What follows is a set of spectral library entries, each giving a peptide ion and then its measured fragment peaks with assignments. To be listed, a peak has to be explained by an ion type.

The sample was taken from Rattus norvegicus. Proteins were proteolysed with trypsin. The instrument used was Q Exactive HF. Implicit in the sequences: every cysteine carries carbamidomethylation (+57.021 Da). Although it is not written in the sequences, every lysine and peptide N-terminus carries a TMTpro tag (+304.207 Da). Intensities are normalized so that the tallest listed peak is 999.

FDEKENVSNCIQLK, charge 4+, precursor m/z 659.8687
184.07[26] int. SN-H2O
202.08[38] int. SN
242.15[29] int. IQ
275.08[30] int. NC
305.21[79] tag ion
362.11[39] int. SNC
451.32[593] y1
452.28[44] b1
564.40[484] y2
567.31[135] b2
674.45[122] y3-H2O
675.44[227] y3-NH3
692.46[409] y3
696.35[69] b3
805.55[75] y4
1100.66[31] a4
1110.64[42] b4-H2O
1128.65[415] b4
1229.70[48] a5
1239.69[28] b5-H2O
1257.70[493] b5
1343.74[79] a6
1353.72[55] b6-H2O
1371.74[999] b6
1442.81[198] a7
1452.79[41] b7-H2O
1470.81[617] b7
1529.84[44] a8
1539.83[144] b8-H2O
1557.84[260] b8
1643.89[49] a9
1653.86[128] b9-H2O
1671.88[359] b9
1803.92[233] a10
1813.89[34] b10-H2O
1831.91[408] b10
Assignment confidence: 99%

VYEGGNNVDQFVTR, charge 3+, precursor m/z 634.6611
115.05[44] int. GG
120.08[68] imm F
136.08[205] imm Y
172.07[48] int. GN
175.12[179] y1
229.09[73] int. NN
244.09[112] int. DQ
259.14[73] y2-NH3
276.17[175] y2
293.11[39] int. YE
305.21[146] tag ion
358.21[36] y3-NH3
375.23[140] y3
376.29[134] a1
391.16[70] int. DQF
404.28[607] b1
522.30[221] y4
539.35[47] a2
567.35[489] b2
632.35[41] y5-H2O
650.36[502] y5
668.39[64] a3
696.39[409] b3
735.40[53] b4-H2O
747.38[40] y6-H2O
748.36[61] y6-NH3
753.41[217] b4
765.39[999] y6
792.42[57] b5-H2O
810.43[253] b5
864.46[234] y7
896.48[49] a6
924.47[204] b6
961.47[50] y8-NH3
978.50[118] y8
1010.52[30] a7
1021.49[147] b7-NH3
1038.52[185] b7
1137.58[44] b8
1189.56[35] y11-NH3
Assignment confidence: 99%

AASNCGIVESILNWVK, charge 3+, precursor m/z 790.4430
159.09[83] imm W
201.12[39] int. SI
228.13[33] int. LN
229.12[72] int. VE
298.14[154] int. VES-H2O
305.21[48] tag ion
316.15[42] int. VES
348.26[29] a1
376.25[67] b1
447.29[70] b2
451.32[588] y1
534.32[56] b3
550.39[495] y2
648.36[128] b4
736.47[246] y3
808.39[176] b5
833.48[56] y4-NH3
848.39[34] b6-NH3
850.51[277] y4
861.48[36] y12²⁺
865.41[958] b6
946.57[80] y5-NH3
950.50[224] a7
961.47[43] b7-NH3
963.59[178] y5
978.50[999] b7
1077.57[329] b8
1163.71[29] y7
1206.61[140] b9
1275.63[226] b10-H2O
1293.64[88] b10
1388.71[32] b11-H2O
1819.93[45] b14
Assignment confidence: 99%

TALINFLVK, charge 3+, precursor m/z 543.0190
120.08[773] imm F
228.13[92] int. IN
233.16[41] int. FL-CO
234.12[73] int. NF-CO
261.16[19] int. FL
262.12[34] int. NF
305.21[52] tag ion
375.20[32] int. INF
406.26[59] b1
449.30[15] a2
451.32[596] y1
477.30[286] b2
550.39[711] y2
562.39[77] a3
590.38[999] b3
663.47[196] y3
675.47[30] a4
703.47[509] b4
789.51[51] a5
810.54[50] y4
817.51[801] b5
924.58[19] y5
936.58[47] a6
964.58[204] b6
Assignment confidence: 99%

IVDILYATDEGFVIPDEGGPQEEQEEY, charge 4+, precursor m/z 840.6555
120.08[100] imm F
136.08[501] imm Y
182.08[179] y1
213.09[57] int. PD
217.08[33] int. TD
226.12[48] int. PQ
240.10[32] int. QE-H2O
241.08[60] int. EE-H2O
245.08[34] int. DE
258.11[40] int. QE
259.09[42] int. EE
293.11[130] y2-H2O
302.10[61] int. DEG
304.17[30] int. GFV
342.13[44] int. PDE
346.12[29] int. TDE
355.16[38] int. PQE
369.14[44] int. QEE-H2O
387.15[39] int. QEE
399.15[34] int. PDEG
403.14[39] int. TDEG
418.30[63] b1
449.17[27] int. DEGF
456.17[49] int. PDEGG
484.20[31] int. PQEE
517.37[44] b2
550.21[35] y4-H2O
612.26[28] int. PQEEQ
632.39[440] b3
717.48[31] a4
741.30[25] int. PQEEQE
745.48[694] b4
830.57[22] a5
858.56[999] b5
1021.62[435] b6
1092.66[289] b7
1175.70[56] b8-H2O
1193.71[105] b8
1290.73[42] b9-H2O
1308.74[37] b9
1419.77[50] b10-H2O
1437.78[33] b10
1476.79[117] b11-H2O
1488.57[22] y13-H2O
1494.80[67] b11
1506.59[66] y13
1623.86[31] b12-H2O
Assignment confidence: 99%

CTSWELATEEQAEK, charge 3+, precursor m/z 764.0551
155.08[43] int. AT-H2O
159.09[140] imm W
173.09[28] int. AT
203.10[35] int. TE-CO
213.09[26] int. TE-H2O
231.10[72] int. TE
240.10[51] int. EQ-H2O
241.08[46] int. EE-H2O
258.11[34] int. EQ
259.09[30] int. EE
305.21[57] tag ion
316.13[46] int. WE
360.14[33] int. TEE
431.18[27] int. ATEE
451.32[334] y1
465.25[46] b1
562.35[77] y2-H2O
566.29[68] b2
580.36[378] y2
635.31[97] b3-H2O
651.40[374] y3
653.32[296] b3
761.45[63] y4-H2O
762.43[77] y4-NH3
779.46[135] y4
811.41[71] a4
821.39[125] b4-H2O
839.40[316] b4
890.49[41] y5-H2O
908.50[122] y5
940.45[51] a5
950.44[42] b5-H2O
968.45[999] b5
1037.54[56] y6
1053.54[29] a6
1063.52[28] b6-H2O
1081.53[351] b6
1138.59[56] y7
1152.57[234] b7
1209.63[27] y8
1235.60[71] b8-H2O
1253.62[67] b8
1364.65[69] b9-H2O
1382.66[23] b9
1493.69[25] b10-H2O
Assignment confidence: 99%